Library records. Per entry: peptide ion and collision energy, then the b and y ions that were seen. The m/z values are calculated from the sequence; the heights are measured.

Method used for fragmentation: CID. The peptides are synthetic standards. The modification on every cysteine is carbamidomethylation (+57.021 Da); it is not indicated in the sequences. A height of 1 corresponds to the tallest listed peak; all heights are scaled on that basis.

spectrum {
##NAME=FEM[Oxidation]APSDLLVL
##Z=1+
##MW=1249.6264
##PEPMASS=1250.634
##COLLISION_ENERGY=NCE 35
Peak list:
424.154;0.010 [b_3]
457.338;0.001 [y_4]
495.191;0.021 [b_4]
572.365;0.001 [y_5]
592.244;0.005 [b_5]
659.397;0.004 [y_6]
679.276;0.010 [b_6]
756.450;0.127 [y_7]
794.303;0.064 [b_7]
827.487;0.040 [y_8]
907.387;0.141 [b_8]
974.523;0.040 [y_9]
1020.471;0.443 [b_9]
1103.565;0.004 [y_10]
1119.539;1.000 [b_10]
}

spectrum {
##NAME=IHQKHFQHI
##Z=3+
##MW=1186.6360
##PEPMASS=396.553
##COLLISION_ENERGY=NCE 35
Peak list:
126.079;0.001 [b_2(2+)]
132.102;0.089 [y_1]
135.084;0.001 [y_2(2+)]
190.108;0.009 [b_3(2+)]
199.113;0.002 [y_3(2+)]
251.150;0.451 [b_2]
254.156;0.033 [b_4(2+)]
269.161;0.066 [y_2]
272.648;0.026 [y_4(2+)]
322.685;0.056 [b_5(2+)]
341.177;0.504 [y_5(2+)]
379.209;0.179 [b_3]
405.224;0.037 [y_6(2+)]
460.248;0.682 [b_7(2+)]
469.254;0.337 [y_7(2+)]
507.304;0.123 [b_4]
528.778;0.837 [b_8(2+)]
537.783;1.000 [y_8(2+)]
544.288;0.183 [y_4]
644.363;0.005 [b_5]
681.347;0.086 [y_5]
791.431;0.007 [b_6]
809.442;0.016 [y_6]
919.490;0.008 [b_7]
937.500;0.004 [y_7]
}

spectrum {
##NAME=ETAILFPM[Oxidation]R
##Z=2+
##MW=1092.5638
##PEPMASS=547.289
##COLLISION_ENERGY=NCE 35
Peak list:
175.119;0.012 [y_1]
231.098;0.022 [b_2]
302.135;0.065 [b_3]
322.154;0.012 [y_2]
340.183;0.006 [y_5(2+)]
415.219;0.196 [b_4]
419.207;0.681 [y_3]
432.244;0.027 [y_7(2+)]
528.303;0.330 [b_5]
566.276;1.000 [y_4]
675.371;0.128 [b_6]
679.360;0.683 [y_5]
772.424;0.006 [b_7]
792.444;0.098 [y_6]
863.481;0.068 [y_7]
919.459;0.010 [b_8]
964.528;0.001 [y_8]
}

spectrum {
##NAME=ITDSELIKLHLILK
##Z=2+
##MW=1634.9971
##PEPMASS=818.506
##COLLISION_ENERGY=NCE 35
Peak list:
260.197;0.163 [y_2]
330.166;0.160 [b_3]
373.281;0.267 [y_3]
417.198;0.139 [b_4]
486.365;0.339 [y_4]
489.347;0.070 [y_8(2+)]
507.298;0.047 [b_9(2+)]
546.241;0.330 [b_5]
610.410;0.146 [y_10(2+)]
623.424;0.695 [y_5]
632.369;0.569 [b_11(2+)]
653.926;0.853 [y_11(2+)]
659.325;0.522 [b_6]
688.911;0.420 [b_12(2+)]
711.440;0.597 [y_12(2+)]
736.508;0.973 [y_6]
745.453;0.447 [b_13(2+)]
761.964;0.413 [y_13(2+)]
772.409;0.450 [b_7]
864.603;1.000 [y_7]
900.504;0.111 [b_8]
977.687;0.568 [y_8]
1013.588;0.330 [b_9]
1090.771;0.391 [y_9]
1150.647;0.283 [b_10]
1219.814;0.088 [y_10]
1263.731;0.331 [b_11]
1306.846;0.084 [y_11]
1376.815;0.544 [b_12]
1421.873;0.066 [y_12]
1489.899;0.122 [b_13]
1522.920;0.009 [y_13]
}

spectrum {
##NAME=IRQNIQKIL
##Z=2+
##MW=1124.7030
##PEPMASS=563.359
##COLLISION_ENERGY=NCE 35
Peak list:
245.186;0.037 [y_2]
251.173;0.001 [y_4(2+)]
270.192;0.014 [b_2]
313.193;0.006 [b_5(2+)]
364.737;0.001 [y_6(2+)]
373.281;0.044 [y_3]
377.222;0.017 [b_6(2+)]
398.251;0.010 [b_3]
441.269;0.086 [b_7(2+)]
497.811;1.000 [b_8(2+)]
501.340;0.017 [y_4]
506.817;0.064 [y_8(2+)]
512.294;0.028 [b_4]
614.424;0.003 [y_5]
625.378;0.122 [b_5]
728.466;0.002 [y_6]
753.437;0.325 [b_6]
856.525;0.007 [y_7]
881.532;0.191 [b_7]
994.616;0.002 [b_8]
1012.626;0.001 [y_8]
}

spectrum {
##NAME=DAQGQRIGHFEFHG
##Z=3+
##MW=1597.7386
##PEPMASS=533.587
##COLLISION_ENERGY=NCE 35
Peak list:
187.071;0.085 [b_2]
213.098;0.061 [y_2]
245.108;0.020 [y_4(2+)]
315.130;0.055 [b_3]
318.642;0.013 [y_5(2+)]
328.659;0.029 [b_6(2+)]
360.167;0.168 [y_3]
372.151;0.033 [b_4]
385.201;0.020 [b_7(2+)]
387.172;0.120 [y_6(2+)]
413.712;0.035 [b_8(2+)]
415.683;0.045 [y_7(2+)]
472.225;0.213 [y_8(2+)]
482.241;0.240 [b_9(2+)]
489.209;0.199 [y_4]
550.275;0.118 [y_9(2+)]
555.776;0.059 [b_10(2+)]
614.305;0.127 [y_10(2+)]
620.297;0.322 [b_11(2+)]
636.278;0.271 [y_5]
642.815;1.000 [y_11(2+)]
656.311;0.054 [b_6]
693.831;0.242 [b_12(2+)]
706.845;0.574 [y_12(2+)]
742.363;0.034 [y_13(2+)]
762.361;0.023 [b_13(2+)]
769.395;0.029 [b_7]
773.337;0.054 [y_6]
826.417;0.080 [b_8]
830.358;0.074 [y_7]
943.442;0.022 [y_8]
963.476;0.010 [b_9]
1099.543;0.002 [y_9]
}

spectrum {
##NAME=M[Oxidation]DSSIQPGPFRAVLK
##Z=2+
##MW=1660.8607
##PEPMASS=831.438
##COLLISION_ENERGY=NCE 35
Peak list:
260.197;0.035 [y_2]
263.070;0.037 [b_2]
350.102;0.036 [b_3]
359.265;0.015 [y_3]
430.302;0.025 [y_4]
437.134;0.018 [b_4]
444.277;0.008 [y_8(2+)]
492.803;0.029 [y_9(2+)]
550.218;0.048 [b_5]
556.832;0.028 [y_10(2+)]
586.404;0.039 [y_5]
613.374;0.028 [y_11(2+)]
616.790;0.014 [b_11(2+)]
652.309;0.029 [b_12(2+)]
656.890;0.085 [y_12(2+)]
678.276;0.109 [b_6]
700.406;1.000 [y_13(2+)]
701.843;0.117 [b_13(2+)]
733.472;0.031 [y_6]
758.385;0.135 [b_14(2+)]
775.329;0.092 [b_7]
887.546;0.055 [y_8]
929.403;0.027 [b_9]
984.599;0.840 [y_9]
1076.472;0.017 [b_10]
1112.657;0.140 [y_10]
1225.742;0.022 [y_11]
1232.573;0.041 [b_11]
1303.610;0.029 [b_12]
1312.774;0.020 [y_12]
1399.806;0.011 [y_13]
1402.678;0.133 [b_13]
1514.833;0.013 [y_14]
1515.762;0.088 [b_14]
}

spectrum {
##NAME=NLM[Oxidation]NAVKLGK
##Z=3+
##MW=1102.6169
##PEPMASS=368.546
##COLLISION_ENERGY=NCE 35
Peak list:
147.113;0.008 [y_1]
159.113;0.004 [y_3(2+)]
204.134;0.016 [y_2]
223.160;0.026 [y_4(2+)]
228.134;0.129 [b_2]
272.694;0.017 [y_5(2+)]
308.213;0.023 [y_6(2+)]
317.218;0.036 [y_3]
365.235;0.002 [y_7(2+)]
375.170;0.006 [b_3]
438.752;1.000 [y_8(2+)]
445.313;0.023 [y_4]
450.752;0.004 [b_8(2+)]
479.263;0.023 [b_9(2+)]
489.213;0.012 [b_4]
495.294;0.235 [y_9(2+)]
544.382;0.048 [y_5]
560.250;0.008 [b_5]
615.419;0.008 [y_6]
659.318;0.006 [b_6]
729.462;0.002 [y_7]
787.413;0.001 [b_7]
876.497;0.001 [y_8]
}